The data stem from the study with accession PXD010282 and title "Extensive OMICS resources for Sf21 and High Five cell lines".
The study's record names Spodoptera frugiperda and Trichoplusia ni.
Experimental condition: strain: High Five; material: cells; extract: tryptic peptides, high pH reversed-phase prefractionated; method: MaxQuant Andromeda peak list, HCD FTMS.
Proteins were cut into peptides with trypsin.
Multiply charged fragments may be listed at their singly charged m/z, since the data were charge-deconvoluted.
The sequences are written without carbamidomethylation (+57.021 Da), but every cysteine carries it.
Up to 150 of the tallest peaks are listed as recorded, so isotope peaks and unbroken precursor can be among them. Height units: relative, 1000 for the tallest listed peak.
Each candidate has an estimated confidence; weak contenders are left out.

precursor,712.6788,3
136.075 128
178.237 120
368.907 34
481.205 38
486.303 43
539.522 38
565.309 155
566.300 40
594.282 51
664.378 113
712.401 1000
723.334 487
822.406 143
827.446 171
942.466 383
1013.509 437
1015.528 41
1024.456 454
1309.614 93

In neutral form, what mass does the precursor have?
Taking the proton mass 1.00728 off the m/z and then multiplying by 3 gives 2135.015 Da.

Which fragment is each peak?
m/z 136.075: Y immonium
m/z 481.205: b4+
m/z 565.309: y4+
m/z 594.282: b5+
m/z 664.378: y5+
m/z 723.334: b6+
m/z 822.406: b7+
m/z 827.446: y6+
m/z 942.466: y7+
m/z 1013.509: y8+
m/z 1024.456: b9+
m/z 1309.614: b12+

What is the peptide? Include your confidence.
HLDDLEVSDVADYVNIYR - 0.99